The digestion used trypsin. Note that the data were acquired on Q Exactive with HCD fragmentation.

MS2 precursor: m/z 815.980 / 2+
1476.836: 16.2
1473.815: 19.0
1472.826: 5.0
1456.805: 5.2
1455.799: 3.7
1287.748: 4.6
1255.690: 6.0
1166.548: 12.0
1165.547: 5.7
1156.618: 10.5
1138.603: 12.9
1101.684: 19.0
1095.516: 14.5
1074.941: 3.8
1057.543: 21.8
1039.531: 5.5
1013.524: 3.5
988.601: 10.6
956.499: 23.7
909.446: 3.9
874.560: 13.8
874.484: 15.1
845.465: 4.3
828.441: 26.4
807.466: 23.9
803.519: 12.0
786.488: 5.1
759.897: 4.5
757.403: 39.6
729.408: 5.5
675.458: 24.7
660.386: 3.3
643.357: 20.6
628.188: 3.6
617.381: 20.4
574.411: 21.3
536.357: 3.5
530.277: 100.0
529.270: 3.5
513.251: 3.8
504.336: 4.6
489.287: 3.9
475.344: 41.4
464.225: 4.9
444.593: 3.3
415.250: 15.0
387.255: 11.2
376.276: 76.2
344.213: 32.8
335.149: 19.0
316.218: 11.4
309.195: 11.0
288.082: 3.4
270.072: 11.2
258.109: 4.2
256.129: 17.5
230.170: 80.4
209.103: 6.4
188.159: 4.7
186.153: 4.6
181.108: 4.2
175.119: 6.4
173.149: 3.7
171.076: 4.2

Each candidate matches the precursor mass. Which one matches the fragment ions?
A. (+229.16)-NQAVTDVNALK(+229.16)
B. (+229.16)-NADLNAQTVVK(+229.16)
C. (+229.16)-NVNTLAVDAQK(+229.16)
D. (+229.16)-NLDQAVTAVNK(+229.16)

Choice B, (+229.16)-NADLNAQTVVK(+229.16). b and y ion matches: 5 for A, 19 for B, 5 for C and 4 for D.

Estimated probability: 99%
Fragment annotation: 230.170 (cleaved tag), 316.218 (a1), 344.213 (b1), 376.276 (y1), 387.255 (a2), 415.250 (b2), 475.344 (y2), 513.251 (b3-NH3), 530.277 (b3), 574.411 (y3), 643.357 (b4), 675.458 (y4), 729.408 (a5), 757.403 (b5), 786.488 (y5-NH3), 803.519 (y5), 807.466 (prec-NH3^2), 828.441 (b6), 874.560 (y6), 956.499 (b7), 988.601 (y7), 1039.531 (b8-H2O), 1057.543 (b8), 1101.684 (y8), 1138.603 (b9-H2O), 1156.618 (b9), 1255.690 (b10), 1287.748 (y10)